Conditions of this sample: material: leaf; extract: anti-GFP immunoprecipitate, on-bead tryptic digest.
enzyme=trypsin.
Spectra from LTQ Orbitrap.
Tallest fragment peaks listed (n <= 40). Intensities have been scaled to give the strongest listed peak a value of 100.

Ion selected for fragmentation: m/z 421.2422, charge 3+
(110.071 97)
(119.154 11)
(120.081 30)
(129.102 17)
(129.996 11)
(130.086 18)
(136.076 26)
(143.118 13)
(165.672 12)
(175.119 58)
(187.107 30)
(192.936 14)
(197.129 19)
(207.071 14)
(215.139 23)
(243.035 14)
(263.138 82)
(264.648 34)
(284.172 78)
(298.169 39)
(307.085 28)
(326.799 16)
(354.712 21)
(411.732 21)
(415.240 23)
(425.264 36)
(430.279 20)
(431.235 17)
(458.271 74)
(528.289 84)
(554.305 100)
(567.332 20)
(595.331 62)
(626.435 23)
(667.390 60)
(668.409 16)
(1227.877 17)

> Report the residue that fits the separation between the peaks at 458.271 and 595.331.
A gap of 137.060 fits histidine (H), residue mass 137.059.

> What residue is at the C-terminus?
Arginine, written R.

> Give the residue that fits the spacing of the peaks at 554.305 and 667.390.
Difference 113.085, in line with leucine or isoleucine (L/I) (residue mass 113.084).

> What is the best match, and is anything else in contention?
1) RLTSHLELHR: 99%

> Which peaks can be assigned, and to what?
554.31 [y4], 110.07 [H immonium], 458.27 [b4], 595.33 [b5], 667.39 [y5], 175.12 [y1], 298.17 [b5^2], 425.26 [y3], 215.14 [internal LT], 415.24 [precursor-H2O^3], 354.71 [b6^2], 430.28 [a4], 567.33 [a5], 197.13 [internal LT-H2O]

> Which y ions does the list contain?
y1, y3, y4 and y5.

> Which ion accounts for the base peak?
m/z 554.305 is y4: the last 4 residues (ELHR), charge 1+.

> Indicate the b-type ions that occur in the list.
b4, b5 and b6.

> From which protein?
Small ribosomal subunit protein uS15c (rps15, P56805), residues 33 to 42.